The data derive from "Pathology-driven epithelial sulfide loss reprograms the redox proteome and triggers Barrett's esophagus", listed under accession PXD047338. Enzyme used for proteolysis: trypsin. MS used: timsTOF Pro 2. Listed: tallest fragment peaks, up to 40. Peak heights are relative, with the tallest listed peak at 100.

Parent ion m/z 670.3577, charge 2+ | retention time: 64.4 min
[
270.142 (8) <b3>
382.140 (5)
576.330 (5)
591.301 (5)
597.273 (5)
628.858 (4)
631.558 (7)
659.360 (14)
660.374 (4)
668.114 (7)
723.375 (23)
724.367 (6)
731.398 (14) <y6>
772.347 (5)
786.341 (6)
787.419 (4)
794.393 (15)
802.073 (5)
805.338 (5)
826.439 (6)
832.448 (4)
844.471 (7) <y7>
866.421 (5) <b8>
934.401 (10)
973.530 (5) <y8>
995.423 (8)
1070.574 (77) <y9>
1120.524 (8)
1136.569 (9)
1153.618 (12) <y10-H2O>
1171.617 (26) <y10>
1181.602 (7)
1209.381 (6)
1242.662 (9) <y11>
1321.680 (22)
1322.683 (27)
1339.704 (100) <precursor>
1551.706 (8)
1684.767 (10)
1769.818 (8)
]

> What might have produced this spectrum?
* PATPEIQEIVDK 99%

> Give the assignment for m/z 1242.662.
m/z 1242.662 = y11; the last 11 residues (ATPEIQEIVDK), charge 1+.

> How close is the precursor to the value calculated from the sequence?
m/z calculated: 670.3588. Resulting error: -1.7 ppm.